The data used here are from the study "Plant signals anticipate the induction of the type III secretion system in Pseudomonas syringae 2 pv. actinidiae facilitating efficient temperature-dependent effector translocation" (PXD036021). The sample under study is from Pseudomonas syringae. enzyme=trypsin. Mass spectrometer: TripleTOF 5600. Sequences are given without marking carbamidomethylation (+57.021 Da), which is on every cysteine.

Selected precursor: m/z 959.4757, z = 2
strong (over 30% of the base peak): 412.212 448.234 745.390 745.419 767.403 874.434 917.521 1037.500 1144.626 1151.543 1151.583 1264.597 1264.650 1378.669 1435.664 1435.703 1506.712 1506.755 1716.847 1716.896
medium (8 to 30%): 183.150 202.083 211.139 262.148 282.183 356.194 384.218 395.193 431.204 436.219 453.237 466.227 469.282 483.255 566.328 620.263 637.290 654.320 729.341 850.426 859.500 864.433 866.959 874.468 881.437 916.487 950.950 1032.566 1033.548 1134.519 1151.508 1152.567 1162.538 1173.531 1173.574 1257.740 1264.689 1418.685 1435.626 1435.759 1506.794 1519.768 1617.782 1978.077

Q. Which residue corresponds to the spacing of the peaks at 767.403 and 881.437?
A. That is a gap of 114.034, so it matches asparagine (N) (residue mass 114.043).

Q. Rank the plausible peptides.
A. NSPLAGNINYEPTVWSR 99%

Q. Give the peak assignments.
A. b2 202.083, y2 262.148, internal LAGN 356.194, b4-NH3 395.193, b4 412.212, y3-NH3 431.204, y3 448.234, b5-NH3 466.227, b5 483.255, internal PLAGNI 566.328, b7-NH3 637.290, b7 654.320, y6 745.390, b8 767.403, y15-NH3 2+ 850.426, b9-NH3 864.433, y7 874.434, b9 881.437, parent-NH3 2+ 950.950, y8 1037.500, y9-NH3 1134.519, y9 1151.543, b11 1173.574, y10 1264.650, y11 1378.669, y12-NH3 1418.685, y12 1435.703, y13 1506.712, y15 1716.847

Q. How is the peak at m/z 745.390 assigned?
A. m/z: 745.390 | Ion: y6 | Description: the last 6 residues (PTVWSR), charge 1+

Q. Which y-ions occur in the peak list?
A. y2, y3, y6, y7, y8, y9, y10, y11, y12, y13 and y15.

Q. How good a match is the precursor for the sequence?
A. Calculated m/z: 959.4763; error: -0.6 ppm.

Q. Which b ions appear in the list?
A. b2, b4, b5, b7, b8, b9 and b11.